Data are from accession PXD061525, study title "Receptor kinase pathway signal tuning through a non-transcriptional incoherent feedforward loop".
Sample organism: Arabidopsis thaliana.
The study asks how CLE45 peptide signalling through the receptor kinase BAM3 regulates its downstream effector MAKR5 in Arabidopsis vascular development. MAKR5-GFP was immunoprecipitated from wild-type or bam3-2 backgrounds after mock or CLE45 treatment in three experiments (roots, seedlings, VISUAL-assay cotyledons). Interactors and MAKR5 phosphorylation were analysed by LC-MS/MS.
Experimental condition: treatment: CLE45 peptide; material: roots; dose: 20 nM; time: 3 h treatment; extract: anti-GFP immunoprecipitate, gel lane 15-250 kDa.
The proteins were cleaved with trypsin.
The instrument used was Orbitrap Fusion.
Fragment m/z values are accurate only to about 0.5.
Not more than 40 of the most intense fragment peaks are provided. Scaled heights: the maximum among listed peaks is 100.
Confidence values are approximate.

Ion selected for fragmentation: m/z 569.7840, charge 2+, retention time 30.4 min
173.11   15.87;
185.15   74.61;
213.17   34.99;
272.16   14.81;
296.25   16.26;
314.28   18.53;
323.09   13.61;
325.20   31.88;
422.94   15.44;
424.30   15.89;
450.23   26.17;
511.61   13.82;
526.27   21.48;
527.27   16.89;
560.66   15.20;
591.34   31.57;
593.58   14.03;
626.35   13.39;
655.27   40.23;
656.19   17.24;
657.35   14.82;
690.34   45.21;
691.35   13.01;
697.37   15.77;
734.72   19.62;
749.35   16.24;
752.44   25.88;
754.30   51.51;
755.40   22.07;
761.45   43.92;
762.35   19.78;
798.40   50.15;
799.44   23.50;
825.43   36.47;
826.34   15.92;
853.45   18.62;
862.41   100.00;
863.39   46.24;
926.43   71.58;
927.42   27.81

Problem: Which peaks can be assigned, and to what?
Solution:
m/z 185.15: a2
m/z 926.43: y8
m/z 754.30: y6
m/z 655.27: y5
m/z 825.43: y7
m/z 213.17: b2
m/z 927.42: y8 isotope
m/z 755.40: y6 isotope
m/z 526.27: y4
m/z 314.28: b3
m/z 656.19: y5 isotope
m/z 296.25: b3-H2O
m/z 826.34: y7 isotope
m/z 560.66: precursor-H2O^2

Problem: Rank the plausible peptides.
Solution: VLTAVEM(ox)GM(ox)R - 99%

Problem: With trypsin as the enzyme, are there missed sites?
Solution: Count: 0.

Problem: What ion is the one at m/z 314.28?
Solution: m/z 314.28 represents b3, namely the first 3 residues (VLT), charge 1+.

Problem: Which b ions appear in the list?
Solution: b2 and b3.